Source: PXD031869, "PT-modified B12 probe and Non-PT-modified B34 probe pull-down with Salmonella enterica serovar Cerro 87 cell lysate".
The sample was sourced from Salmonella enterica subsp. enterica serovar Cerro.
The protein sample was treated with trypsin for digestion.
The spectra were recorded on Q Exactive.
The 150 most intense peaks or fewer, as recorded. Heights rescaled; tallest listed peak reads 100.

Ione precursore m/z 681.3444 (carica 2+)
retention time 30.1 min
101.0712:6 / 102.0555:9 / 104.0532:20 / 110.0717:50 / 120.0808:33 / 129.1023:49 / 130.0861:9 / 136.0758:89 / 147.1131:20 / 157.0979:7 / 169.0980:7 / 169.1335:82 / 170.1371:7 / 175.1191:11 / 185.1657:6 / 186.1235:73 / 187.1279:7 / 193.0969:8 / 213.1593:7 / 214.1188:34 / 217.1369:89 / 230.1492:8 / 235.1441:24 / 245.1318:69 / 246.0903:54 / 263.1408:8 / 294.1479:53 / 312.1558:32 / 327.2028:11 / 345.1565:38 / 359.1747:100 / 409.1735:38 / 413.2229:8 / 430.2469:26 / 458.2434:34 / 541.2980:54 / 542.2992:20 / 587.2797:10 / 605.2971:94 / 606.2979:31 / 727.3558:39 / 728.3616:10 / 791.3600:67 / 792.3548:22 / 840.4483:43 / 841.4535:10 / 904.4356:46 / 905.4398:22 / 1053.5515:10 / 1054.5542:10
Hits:
  IMNVLGEPVDM[+15.9949]K, 99%
PTMs: oxidation on M11
Theoretical neutral mass: 1360.6731 Da
Error: +0.9 ppm
Cleavages seen: 8 of 11
Observed mass: 1360.674 Da
Order not shown by the fragments: I1-M2, G6-E7, P8-V9
Peak assignments: [(359.17, "b3"), (605.30, "y5"), (217.14, "a2"), (186.12, "int NV-CO"), (245.13, "b2"), (791.36, "y7"), (541.30, "y5-CH4SO"), (246.09, "int MN"), (294.15, "y2"), (129.10, "y1-H2O"), (904.44, "y8"), (840.45, "y8-CH4SO"), (409.17, "y3"), (345.16, "int MNV"), (458.24, "b4"), (214.12, "int NV"), (312.16, "int PVD"), (606.30, "y5 isotope"), (430.25, "a4"), (905.44, "y8 isotope"), (147.11, "y1"), (104.05, "imm. M"), (542.30, "y5-CH4SO isotope"), (327.20, "int NVL"), (587.28, "y5-H2O"), (841.45, "y8-CH4SO isotope"), (1053.55, "y10-CH4SO"), (1054.55, "y10-CH4SO isotope"), (102.06, "imm. E"), (130.09, "y1-NH3"), (230.15, "y2-CH4SO"), (213.16, "int VL"), (187.13, "int NV-CO isotope"), (185.17, "int VL-CO")]